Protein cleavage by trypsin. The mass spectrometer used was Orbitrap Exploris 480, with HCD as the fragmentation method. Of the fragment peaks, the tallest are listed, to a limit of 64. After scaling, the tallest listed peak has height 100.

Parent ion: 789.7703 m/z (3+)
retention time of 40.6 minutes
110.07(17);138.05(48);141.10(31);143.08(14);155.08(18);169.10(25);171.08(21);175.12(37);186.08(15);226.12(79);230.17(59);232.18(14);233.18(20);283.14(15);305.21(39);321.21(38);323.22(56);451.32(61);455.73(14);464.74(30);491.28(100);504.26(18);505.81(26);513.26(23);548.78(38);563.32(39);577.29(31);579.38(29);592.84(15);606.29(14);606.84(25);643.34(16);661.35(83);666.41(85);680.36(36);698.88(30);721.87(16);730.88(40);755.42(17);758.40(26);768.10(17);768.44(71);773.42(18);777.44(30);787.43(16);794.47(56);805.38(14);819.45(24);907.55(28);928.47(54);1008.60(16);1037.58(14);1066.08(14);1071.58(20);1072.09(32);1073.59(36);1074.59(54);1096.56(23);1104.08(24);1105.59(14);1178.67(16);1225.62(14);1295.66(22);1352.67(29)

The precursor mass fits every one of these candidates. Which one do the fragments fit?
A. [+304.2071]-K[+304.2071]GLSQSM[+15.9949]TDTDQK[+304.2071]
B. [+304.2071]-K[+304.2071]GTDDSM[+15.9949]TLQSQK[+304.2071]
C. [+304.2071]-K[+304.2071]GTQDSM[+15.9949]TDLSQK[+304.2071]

Best fit: B
Matched ions (b and y): 2 for A, 12 for B and 3 for C.

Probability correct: 99%
Identified fragments:
305.21,cleaved tag
451.32,y1
505.81,b4++
563.32,b5++
579.38,y2
606.84,b6++
666.41,y3
680.36,b7++
721.87,b8-H2O++
730.88,b8++
768.44,parent-CH4SO+++
777.44,y4-NH3
787.43,b9++
794.47,y4
907.55,y5
1008.60,y6
1178.67,y8-CH4SO